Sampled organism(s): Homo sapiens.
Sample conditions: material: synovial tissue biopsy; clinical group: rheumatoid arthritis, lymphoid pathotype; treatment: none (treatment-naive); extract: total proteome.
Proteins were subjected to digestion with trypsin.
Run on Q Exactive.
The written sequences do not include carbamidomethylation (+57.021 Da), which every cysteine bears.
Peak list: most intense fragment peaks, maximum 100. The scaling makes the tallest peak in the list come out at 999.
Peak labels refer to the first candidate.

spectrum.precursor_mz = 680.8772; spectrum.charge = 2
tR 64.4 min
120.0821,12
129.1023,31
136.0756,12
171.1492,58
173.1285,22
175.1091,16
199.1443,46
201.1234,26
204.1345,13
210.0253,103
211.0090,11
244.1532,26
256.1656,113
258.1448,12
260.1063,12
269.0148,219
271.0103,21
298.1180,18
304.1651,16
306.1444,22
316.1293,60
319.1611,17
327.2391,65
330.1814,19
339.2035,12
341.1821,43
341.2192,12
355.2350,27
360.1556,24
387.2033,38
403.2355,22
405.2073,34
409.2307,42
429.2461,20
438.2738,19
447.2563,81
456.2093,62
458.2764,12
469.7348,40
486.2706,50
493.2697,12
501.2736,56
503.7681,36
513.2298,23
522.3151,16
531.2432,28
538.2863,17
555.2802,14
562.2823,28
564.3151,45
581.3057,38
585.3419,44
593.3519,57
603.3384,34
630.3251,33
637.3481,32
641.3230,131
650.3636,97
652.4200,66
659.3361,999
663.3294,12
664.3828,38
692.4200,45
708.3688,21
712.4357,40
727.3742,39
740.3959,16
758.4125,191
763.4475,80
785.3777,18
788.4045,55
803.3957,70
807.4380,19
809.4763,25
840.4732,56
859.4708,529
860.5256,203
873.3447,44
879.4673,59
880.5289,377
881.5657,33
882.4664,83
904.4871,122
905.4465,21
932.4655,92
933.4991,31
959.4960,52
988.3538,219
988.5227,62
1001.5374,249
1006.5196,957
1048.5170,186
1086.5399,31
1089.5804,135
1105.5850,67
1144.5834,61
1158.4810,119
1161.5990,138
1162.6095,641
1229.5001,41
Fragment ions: y2 = 204.1345; y3 = 319.1611; y4 = 447.2563; y5 = 562.2823; y6 = 659.3361; y9 = 1006.5196; y9 2+ = 503.7681; y10 = 1105.5850; y11 = 1162.6095; b2 = 199.1443; b3 = 256.1656; b4 = 355.2350; y1-H2O = 129.1023; y4-H2O = 429.2461; y6-H2O = 641.3230; y7-H2O = 740.3959; b6-H2O = 585.3419; a2 = 171.1492; a4 = 327.2391; int TV-CO = 173.1285; int TV = 201.1234; int GVF = 304.1651; int PDK = 341.1821; int VGVF = 403.2355; int PDKD = 456.2093; int PDKDG = 513.2298; F immonium = 120.0821
Peptide: VVGVFTVPDKDGK (prob. 0.99)
PTMs: none
Elemental formula: C62H101N15O19
Monoisotopic mass: 1359.7398 Da
Intensity explained: 42%
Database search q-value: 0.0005
Residues whose order the peaks leave open: F5-V7, G12-K13